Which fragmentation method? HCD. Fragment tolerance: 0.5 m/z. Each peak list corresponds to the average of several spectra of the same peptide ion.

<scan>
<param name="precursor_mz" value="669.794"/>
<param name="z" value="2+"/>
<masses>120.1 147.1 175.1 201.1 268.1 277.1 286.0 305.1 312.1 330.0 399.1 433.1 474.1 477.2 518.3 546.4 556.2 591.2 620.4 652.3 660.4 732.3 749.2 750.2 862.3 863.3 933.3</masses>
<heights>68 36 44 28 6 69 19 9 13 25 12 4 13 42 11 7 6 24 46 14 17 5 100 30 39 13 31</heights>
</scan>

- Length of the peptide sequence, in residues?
  Its length is 12 residues.

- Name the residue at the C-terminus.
  Arginine (R).

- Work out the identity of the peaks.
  [(175.1, "y1"), (277.1, "b2"), (286.0, "y2-18"), (477.2, "b4"), (591.2, "y5"), (732.3, "y7-17"), (749.2, "y7"), (750.2, "y7 isotope"), (862.3, "y8"), (863.3, "y8 isotope"), (933.3, "y9")]

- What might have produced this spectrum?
  1. FEEAISAGDDER | very strong, 99%

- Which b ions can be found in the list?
  b2 and b4.

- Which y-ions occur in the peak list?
  y1, y5, y7, y8 and y9.

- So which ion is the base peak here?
  That's y7 at m/z 749.2, in other words the last 7 residues (SAGDDER), charge 1+.